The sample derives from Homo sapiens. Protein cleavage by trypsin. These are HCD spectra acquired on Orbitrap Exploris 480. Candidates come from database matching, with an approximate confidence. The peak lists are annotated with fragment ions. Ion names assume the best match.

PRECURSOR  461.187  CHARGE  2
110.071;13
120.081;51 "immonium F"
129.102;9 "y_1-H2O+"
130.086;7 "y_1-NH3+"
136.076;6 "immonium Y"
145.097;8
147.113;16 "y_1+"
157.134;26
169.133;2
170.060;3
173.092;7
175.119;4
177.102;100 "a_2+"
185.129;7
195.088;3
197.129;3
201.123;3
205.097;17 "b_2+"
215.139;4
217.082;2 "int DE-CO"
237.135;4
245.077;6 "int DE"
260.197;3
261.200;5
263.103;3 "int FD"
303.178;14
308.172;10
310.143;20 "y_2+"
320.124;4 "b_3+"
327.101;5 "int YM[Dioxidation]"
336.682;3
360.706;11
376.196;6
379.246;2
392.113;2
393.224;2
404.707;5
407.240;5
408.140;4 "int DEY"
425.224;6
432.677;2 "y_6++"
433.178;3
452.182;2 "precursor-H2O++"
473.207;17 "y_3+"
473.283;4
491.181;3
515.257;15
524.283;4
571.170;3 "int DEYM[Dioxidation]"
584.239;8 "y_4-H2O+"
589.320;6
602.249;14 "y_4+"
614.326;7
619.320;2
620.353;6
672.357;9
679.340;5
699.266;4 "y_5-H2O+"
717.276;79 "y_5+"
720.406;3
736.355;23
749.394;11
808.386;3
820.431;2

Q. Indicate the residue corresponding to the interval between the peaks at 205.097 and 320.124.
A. For a gap of 115.027, the match is aspartate (D), with residue mass 115.027.

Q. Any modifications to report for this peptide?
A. Yes, it bears dioxidation on M6.

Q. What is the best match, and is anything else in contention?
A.
#1 GFDEYM[Dioxidation]K	fairly confident

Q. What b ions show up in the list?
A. b2 and b3.

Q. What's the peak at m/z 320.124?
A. Assignment for m/z 320.124: b_3+, i.e. the first 3 residues (GFD), charge 1+.

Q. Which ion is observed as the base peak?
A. Peak m/z 177.102 -> a_2+: the first 2 residues (GF), charge 1+, minus CO.

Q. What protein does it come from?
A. Fatty acid-binding protein 5 (FABP5, Q01469), residues 18 to 24.